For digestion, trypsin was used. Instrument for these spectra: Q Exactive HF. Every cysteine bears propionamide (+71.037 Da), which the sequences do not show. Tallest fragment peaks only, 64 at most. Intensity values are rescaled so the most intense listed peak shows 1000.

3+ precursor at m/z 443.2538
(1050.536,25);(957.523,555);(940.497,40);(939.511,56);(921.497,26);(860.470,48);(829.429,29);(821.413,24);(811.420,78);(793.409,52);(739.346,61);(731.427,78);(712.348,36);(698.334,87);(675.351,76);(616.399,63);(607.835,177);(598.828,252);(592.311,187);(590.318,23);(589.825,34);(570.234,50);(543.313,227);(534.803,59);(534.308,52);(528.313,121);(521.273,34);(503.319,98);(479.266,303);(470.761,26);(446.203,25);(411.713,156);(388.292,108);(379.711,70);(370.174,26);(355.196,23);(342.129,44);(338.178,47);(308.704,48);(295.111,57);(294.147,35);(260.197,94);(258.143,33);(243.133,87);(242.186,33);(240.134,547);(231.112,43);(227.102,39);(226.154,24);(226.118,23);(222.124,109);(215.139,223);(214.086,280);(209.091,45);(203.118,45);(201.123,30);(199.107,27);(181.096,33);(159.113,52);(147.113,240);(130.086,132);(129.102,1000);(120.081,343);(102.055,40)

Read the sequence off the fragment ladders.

At charge 3+, a precursor m/z of 443.2538 gives a neutral mass of 1326.740 Da.

y fragments, read from the C-terminus, starting with one water and one proton (19.018):
y1 147.113: +128.095 = K
y2 260.197: +113.084 = L/I
y3 388.292: +128.095 = K
y4 503.319: +115.027 = D
y5 616.399: +113.080 = L/I
y6 731.427: +115.028 = D
y7 860.470: +129.043 = E
y8 957.523: +97.053 = P
Subtracting the last y ion from MH+: 370.22 = an open gap

b series, reading in from the N-terminus, initial value a proton (1.007):
b2 243.133: +242.126 = a mass that would fit E + L/I, or K + N
b? 712.348: +469.215 = an open gap

b 243.133 plus y 957.523 differs from the neutral mass plus two protons by 128.10 = K

Sequence with mass gaps: (242.126 Da)KPEDLDKLK. Leu and Ile weigh the same, so both are written L.

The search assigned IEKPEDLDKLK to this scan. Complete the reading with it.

242.126 Da is IE, whose residues add up to 242.127.
Peptide mass: 1326.739 Da (calculated).

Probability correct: 99%
Fragment assignments: {"147.113": "y1", "260.197": "y2", "388.292": "y3", "503.319": "y4", "616.399": "y5", "308.704": "y5²⁺", "731.427": "y6", "860.470": "y7", "957.523": "y8", "479.266": "y8²⁺", "543.313": "y9²⁺", "607.835": "y10²⁺", "243.133": "b2", "712.348": "b6", "129.102": "y1-H2O", "130.086": "y1-NH3", "242.186": "y2-H2O", "939.511": "y8-H2O", "940.497": "y8-NH3", "534.308": "y9-H2O²⁺", "534.803": "y9-NH3²⁺", "598.828": "y10-H2O²⁺", "1050.536": "b9-H2O", "215.139": "a2", "199.107": "int(PE-CO)", "209.091": "int(PE-H2O)", "226.154": "int(KP)", "227.102": "int(PE)", "240.134": "int(EK-H2O)", "258.143": "int(EK)", "342.129": "int(PED)", "355.196": "int(EKP)", "698.334": "int(PEDLDK)", "102.055": "imm(E)"}